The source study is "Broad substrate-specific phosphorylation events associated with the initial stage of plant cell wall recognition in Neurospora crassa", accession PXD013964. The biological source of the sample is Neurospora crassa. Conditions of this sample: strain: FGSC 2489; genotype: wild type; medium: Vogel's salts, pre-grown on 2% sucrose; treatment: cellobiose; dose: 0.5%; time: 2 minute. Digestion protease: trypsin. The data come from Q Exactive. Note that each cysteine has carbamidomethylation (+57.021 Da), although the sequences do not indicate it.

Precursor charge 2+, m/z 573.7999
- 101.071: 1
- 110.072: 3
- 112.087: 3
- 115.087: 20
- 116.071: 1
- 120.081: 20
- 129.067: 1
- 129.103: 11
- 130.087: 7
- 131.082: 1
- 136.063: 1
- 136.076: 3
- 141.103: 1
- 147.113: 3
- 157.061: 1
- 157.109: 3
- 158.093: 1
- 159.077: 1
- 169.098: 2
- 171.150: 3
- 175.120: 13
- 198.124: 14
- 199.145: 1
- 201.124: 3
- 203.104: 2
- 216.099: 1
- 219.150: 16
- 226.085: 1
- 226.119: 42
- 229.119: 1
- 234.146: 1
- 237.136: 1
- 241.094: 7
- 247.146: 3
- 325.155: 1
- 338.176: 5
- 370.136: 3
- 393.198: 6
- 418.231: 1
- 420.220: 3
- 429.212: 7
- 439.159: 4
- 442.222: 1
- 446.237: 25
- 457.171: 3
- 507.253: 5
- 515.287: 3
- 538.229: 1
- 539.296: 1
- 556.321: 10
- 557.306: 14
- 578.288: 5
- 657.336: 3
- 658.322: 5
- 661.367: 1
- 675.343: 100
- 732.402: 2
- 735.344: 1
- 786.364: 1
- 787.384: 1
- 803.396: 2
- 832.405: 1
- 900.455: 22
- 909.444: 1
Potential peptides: {"FVPQPASSSAR": "99%"}
Modifications: none | Elemental formula: C50H79N15O16 | Calculated mass: 1145.5829 Da | Protein's organism: Neurospora crassa
Assignments: Imm-Q = 101.07, Imm-R-NH3 = 112.09, Imm-F = 120.08, int AS-CO = 131.08, int PA-CO = 141.10, y1-H2O = 157.11, y1-NH3 = 158.09, int AS = 159.08, int PA = 169.10, y1 = 175.12, int PQ-CO = 198.12, a2 = 219.15, int PQ = 226.12, b2 = 247.15, y7^2 = 338.18, y8-H2O^2 = 393.20, y4 = 420.22, y9-NH3^2 = 442.22, y5 = 507.25, y6 = 578.29, y7-H2O = 657.34, y7-NH3 = 658.32, y7 = 675.34, y8-NH3 = 786.36, y8 = 803.40, y9 = 900.46